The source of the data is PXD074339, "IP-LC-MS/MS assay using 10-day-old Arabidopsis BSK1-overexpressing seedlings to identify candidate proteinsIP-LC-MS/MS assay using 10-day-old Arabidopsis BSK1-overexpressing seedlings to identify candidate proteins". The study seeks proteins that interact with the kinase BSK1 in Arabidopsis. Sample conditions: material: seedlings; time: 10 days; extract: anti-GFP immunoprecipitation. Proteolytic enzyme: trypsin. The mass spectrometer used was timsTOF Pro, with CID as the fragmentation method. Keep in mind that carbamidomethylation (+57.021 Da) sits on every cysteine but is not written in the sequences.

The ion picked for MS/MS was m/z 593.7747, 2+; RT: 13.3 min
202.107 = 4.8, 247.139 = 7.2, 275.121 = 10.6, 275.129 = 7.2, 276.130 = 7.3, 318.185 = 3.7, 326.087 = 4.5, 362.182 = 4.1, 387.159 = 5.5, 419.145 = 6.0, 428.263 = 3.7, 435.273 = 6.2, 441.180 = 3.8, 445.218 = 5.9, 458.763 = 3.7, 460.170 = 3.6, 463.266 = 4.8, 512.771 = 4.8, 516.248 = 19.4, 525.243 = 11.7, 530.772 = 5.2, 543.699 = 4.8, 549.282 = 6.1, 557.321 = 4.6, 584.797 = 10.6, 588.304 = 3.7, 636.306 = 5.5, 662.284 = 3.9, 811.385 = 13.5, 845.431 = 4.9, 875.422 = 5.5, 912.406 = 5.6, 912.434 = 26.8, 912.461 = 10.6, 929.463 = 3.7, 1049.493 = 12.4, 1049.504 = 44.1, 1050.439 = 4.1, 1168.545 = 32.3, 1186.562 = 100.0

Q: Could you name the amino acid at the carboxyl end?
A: Arginine, written R.

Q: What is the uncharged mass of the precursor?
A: It comes to 1185.535 Da, via (m/z − 1.00728) × 2.

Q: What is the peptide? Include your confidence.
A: HHTDCTFIR
Confidence: very strong

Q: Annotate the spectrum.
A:
- 275.121: b2
- 435.273: y3
- 441.180: b7-H2O++
- 516.248: y8-H2O++
- 525.243: y8++
- 811.385: y6
- 912.434: y7
- 1049.493: y8

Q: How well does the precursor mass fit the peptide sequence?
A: Theory gives m/z 593.7747; the error is then -0.1 ppm.